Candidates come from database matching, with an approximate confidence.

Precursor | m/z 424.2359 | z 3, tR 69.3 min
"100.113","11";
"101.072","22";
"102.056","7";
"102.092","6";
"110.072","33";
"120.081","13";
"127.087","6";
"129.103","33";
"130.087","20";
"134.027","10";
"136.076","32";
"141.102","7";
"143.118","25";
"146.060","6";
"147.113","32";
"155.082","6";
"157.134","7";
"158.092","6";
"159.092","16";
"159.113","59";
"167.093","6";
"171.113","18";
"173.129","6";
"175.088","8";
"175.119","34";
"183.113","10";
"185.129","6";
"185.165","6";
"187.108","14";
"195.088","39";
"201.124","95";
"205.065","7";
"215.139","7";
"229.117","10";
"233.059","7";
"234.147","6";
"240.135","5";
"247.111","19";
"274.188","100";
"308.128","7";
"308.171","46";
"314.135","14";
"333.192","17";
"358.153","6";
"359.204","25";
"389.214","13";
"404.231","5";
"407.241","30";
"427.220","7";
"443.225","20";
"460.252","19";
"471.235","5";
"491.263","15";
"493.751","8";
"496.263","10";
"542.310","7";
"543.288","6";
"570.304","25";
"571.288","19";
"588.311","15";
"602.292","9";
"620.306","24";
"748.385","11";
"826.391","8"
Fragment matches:
274.188	y2
308.171	b3
195.088	b2
175.119	y1
110.072	Imm-H
136.076	Imm-Y
407.241	b4
570.304	b5
101.072	Imm-Q
443.225	y4-NH3
460.252	y4
571.288	y5-NH3
333.192	b6-H2O^2+
588.311	y5
389.214	y3
542.310	a5
167.093	a2
158.092	y1-NH3
Leading candidate: GHIVYLQADVR (prob. 99%)
Elemental formula: C57H91N17O16
Monoisotopic mass: 1269.6830 Da
Explained intensity: 43%
Bonds covered: 9 of 10
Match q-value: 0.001
Protein's organism: Caenorhabditis elegans
Measured neutral mass: 1269.686 Da
Residues whose order the peaks leave open: G1-H2

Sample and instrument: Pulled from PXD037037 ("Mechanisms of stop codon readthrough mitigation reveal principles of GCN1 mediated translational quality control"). Organisms in this study: Caenorhabditis elegans and Homo sapiens. Proteolysis was carried out with trypsin. Acquired on Q Exactive HF with HCD.